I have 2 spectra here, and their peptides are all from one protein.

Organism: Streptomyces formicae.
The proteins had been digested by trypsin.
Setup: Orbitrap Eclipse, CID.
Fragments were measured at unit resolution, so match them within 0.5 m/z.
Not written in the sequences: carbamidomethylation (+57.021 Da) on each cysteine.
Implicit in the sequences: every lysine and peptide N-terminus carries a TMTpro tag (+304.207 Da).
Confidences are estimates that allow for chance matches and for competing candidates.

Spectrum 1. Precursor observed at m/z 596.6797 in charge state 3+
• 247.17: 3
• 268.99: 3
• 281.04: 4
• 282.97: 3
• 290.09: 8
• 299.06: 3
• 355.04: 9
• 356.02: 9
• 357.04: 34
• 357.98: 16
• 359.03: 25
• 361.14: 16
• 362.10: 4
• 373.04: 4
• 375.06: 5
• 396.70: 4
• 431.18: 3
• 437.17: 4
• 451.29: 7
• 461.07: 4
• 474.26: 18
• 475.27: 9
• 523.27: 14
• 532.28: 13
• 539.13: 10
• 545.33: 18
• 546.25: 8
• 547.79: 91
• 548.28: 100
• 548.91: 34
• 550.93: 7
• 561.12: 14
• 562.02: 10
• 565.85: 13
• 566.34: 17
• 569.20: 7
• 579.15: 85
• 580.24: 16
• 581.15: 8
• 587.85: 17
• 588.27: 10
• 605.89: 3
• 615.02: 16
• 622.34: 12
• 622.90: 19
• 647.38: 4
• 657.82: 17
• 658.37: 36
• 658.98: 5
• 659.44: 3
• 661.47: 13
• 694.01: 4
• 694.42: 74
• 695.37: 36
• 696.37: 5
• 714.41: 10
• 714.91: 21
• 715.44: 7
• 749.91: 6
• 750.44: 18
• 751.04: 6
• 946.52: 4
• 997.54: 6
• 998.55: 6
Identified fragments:
290.09 y2
361.14 y3
362.10 y3 iso1
474.26 y4
545.33 y5
546.25 y5 iso1
548.28 y10(2+)
565.85 b7(2+)
622.34 b8(2+)
657.82 b9(2+)
658.37 y6
694.42 b3
695.37 b3 iso1
714.91 b10(2+)
750.44 b11(2+)
997.54 y9
Possible identities:
1) ELFPPELLALADR	secure

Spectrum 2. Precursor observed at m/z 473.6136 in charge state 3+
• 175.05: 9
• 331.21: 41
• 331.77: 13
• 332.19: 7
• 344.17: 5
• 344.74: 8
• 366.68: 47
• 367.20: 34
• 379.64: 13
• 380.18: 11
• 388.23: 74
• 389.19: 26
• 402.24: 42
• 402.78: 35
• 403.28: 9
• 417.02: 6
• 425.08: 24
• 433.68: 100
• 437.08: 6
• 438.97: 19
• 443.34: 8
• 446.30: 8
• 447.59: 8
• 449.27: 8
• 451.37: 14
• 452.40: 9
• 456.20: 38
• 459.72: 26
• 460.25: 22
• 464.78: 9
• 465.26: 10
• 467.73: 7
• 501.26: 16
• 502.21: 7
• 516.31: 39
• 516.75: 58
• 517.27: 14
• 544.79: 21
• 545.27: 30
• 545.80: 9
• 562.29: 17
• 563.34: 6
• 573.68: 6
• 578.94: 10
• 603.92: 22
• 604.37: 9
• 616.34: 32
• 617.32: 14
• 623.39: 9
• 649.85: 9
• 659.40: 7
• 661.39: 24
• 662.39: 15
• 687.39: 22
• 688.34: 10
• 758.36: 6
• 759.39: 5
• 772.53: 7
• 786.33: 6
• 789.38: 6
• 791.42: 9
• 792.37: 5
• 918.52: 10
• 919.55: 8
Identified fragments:
175.05 y1
331.21 y3
344.17 y7(2+)
379.64 y8(2+)
388.23 y4
389.19 y4 iso1
402.24 b6(2+)
459.72 b7(2+)
465.26 y10(2+)
467.73 precursor-H2O(3+)
501.26 y5
502.21 y5 iso1
516.75 b8(2+)
545.27 b9(2+)
562.29 b3
563.34 b3 iso1
616.34 y6
617.32 y6 iso1
661.39 b4
687.39 y7
688.34 y7 iso1
758.36 y8
918.52 b7
Possible identities:
1) VSAVAADIGGVR	secure

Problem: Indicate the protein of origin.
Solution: 2-oxoadipate dioxygenase/decarboxylase (KY5_7873c, A0A291QME2).

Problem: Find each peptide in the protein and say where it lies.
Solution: ELFPPELLALADR (152-164), VSAVAADIGGVR (205-216).

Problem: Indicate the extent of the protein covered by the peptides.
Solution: Out of 444 residues, 25; that is 6%.